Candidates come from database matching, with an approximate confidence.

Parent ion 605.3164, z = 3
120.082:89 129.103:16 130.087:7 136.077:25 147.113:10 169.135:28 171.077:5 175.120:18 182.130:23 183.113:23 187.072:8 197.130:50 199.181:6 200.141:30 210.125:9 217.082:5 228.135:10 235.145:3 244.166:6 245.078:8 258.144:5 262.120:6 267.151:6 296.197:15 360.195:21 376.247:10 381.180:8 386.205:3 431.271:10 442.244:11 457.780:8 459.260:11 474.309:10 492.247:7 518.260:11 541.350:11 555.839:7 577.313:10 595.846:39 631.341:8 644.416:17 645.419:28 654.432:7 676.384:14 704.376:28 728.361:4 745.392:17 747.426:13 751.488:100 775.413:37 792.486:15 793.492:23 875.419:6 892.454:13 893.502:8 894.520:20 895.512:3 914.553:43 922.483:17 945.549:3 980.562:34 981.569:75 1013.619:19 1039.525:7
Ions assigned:
147.11 → y(1)+
518.26 → y(4)+
631.34 → y(5)+
745.39 → y(6)+
892.45 → y(7)+
1039.53 → y(8)+
442.24 → b(4)+
704.38 → b(6)+
775.41 → b(7)+
922.48 → b(8)+
129.10 → y(1)-H2O+
130.09 → y(1)-NH3+
258.14 → y(2)-H2O+
386.21 → y(3)-H2O+
728.36 → y(6)-NH3+
875.42 → y(7)-NH3+
676.38 → a(6)+
120.08 → imm. F
136.08 → imm. Y
Match: RGEVYVAFFNLNQEK
P(correct): 0.99
Formula: C83H124N22O24
Calculated monoisotopic mass: 1812.9159 Da
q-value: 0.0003
Precursor neutral mass: 1812.927 Da
Stretches of unproven order: R1-V4, Y5-V6, N12-E14

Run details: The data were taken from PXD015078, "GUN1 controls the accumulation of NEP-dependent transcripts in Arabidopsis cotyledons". The sample is from Arabidopsis thaliana. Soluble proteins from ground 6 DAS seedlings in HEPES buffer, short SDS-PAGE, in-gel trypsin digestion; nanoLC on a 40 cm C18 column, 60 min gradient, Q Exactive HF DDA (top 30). Recorded for this sample: strain: Col-0; genotype: wild type; material: seedlings (cotyledons); treatment: lincomycin; time: 6 days after sowing; extract: soluble protein fraction. The digest was prepared with trypsin.